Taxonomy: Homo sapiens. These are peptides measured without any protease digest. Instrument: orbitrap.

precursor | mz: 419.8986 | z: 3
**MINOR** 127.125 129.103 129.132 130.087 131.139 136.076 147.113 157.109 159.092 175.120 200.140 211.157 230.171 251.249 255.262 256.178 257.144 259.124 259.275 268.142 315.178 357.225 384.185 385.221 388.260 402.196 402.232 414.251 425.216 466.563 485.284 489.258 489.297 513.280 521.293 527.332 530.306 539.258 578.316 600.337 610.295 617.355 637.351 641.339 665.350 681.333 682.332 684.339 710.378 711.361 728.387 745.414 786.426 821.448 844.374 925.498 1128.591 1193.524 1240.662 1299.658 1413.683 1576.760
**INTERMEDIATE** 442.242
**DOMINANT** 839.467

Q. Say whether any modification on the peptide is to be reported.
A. No modification to report.

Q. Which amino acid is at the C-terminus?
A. Lysine, symbol K.

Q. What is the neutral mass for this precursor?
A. It comes to 1256.674 Da, via (m/z − 1.00728) × 3.

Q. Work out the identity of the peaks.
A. 147.113 -> y(1) +K | 489.297 -> y(3) +RW | 617.355 -> y(4) +Q | 745.414 -> y(5) +Q | 256.178 -> b(2) +RV | 385.221 -> b(3) +E | 442.242 -> b(4) +G | 513.280 -> b(5) +A | 257.144 -> b(5)^2 | 641.339 -> b(6) +Q | 925.498 -> b(8) +QR | 129.103 -> y(1)-18 | 130.087 -> y(1)-17 | 728.387 -> y(5)-17 | 425.216 -> b(4)-17 | 357.225 -> a(3) | 414.251 -> a(4) | 485.284 -> a(5) | 159.092 -> immonium W

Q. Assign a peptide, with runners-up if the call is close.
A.
1. RVEGAQQRWK (near certain)

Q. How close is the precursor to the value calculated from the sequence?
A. The m/z should be 419.8985 in theory, so the error is +0.1 ppm.